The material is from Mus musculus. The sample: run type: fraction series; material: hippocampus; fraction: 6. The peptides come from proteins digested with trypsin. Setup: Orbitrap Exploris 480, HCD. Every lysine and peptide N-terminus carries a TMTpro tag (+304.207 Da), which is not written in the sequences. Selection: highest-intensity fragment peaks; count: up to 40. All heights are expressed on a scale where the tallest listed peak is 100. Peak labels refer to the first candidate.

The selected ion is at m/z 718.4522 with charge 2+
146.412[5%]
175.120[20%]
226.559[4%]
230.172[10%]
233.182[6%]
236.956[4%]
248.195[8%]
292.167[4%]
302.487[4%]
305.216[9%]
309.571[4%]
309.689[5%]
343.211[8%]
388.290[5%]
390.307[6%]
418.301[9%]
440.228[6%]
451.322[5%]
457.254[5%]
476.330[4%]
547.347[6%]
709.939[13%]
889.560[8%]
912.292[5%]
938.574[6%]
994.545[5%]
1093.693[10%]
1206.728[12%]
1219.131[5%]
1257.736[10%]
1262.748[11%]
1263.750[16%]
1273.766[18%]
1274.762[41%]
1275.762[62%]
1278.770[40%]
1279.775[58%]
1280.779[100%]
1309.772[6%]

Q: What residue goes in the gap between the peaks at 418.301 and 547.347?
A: With a residue mass of 129.043, glutamate (E) matches the gap of 129.046.

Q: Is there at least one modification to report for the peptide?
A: Modifications to report: none.

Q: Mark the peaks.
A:
175.120  y1
343.211  y3
457.254  y4
889.560  y5
418.301  b1
547.347  b2
1093.693  b4
440.228  y4-NH3
390.307  a1
709.939  p-NH3++
305.216  tag ion

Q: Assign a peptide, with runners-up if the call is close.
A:
- IEKNPAR (98%)

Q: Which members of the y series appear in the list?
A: y1, y3, y4 and y5.

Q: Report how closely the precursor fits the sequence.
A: The theoretical m/z is 718.4475, which gives an error of +6.6 ppm.